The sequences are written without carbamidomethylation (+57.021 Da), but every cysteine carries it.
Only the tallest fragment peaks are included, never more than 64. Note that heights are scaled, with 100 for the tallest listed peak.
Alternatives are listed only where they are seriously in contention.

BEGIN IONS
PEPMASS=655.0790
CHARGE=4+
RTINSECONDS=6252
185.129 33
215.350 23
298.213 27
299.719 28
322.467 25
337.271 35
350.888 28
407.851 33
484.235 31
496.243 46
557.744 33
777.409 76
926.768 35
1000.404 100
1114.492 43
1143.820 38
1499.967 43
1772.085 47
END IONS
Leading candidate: GELHGDFEDLILALMDAPAIYDAK - uncertain
Measured neutral mass: 2616.287 Da
Annotation: internal ILA = 298.21 | y4 = 496.24 | y7 = 777.41 | b9 = 1000.40

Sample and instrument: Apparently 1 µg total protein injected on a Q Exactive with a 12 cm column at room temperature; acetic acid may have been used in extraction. Peptides were generated by digestion with trypsin. Fragmentation technique: HCD.